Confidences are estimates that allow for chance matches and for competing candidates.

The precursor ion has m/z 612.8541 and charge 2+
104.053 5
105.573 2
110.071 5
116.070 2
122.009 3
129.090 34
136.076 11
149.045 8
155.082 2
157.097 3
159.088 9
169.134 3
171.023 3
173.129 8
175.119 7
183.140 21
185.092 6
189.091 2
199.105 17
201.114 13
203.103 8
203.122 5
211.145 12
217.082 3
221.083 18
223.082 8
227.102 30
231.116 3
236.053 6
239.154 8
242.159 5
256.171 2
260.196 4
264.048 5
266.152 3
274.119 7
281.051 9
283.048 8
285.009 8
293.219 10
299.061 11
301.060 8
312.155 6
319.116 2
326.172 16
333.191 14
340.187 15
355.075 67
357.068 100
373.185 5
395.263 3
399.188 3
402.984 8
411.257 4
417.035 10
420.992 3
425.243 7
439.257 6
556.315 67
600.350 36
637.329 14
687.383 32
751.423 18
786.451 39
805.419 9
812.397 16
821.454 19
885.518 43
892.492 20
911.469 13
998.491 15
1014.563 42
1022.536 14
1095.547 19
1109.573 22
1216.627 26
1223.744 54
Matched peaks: 211.15 -> b2, 326.17 -> int. PEV, 333.19 -> y2, 340.19 -> b3, 411.26 -> a4, 439.26 -> b4, 556.32 -> y10++, 600.35 -> y5, 687.38 -> y6, 786.45 -> y7, 885.52 -> y8, 1014.56 -> y9
Candidate peptides: {"LPEVVSPGIWK": "confident, 99%"}
Modifications: none | Explained intensity: 29% | Precursor neutral mass: 1223.694 Da | Order taken from the database: P7-I9, W10-K11

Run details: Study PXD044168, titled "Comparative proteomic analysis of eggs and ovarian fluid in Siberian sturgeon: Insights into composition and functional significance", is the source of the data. The sample analysed here came from Acipenser baerii. For digestion, trypsin was used. The instrument was Orbitrap Exploris 480.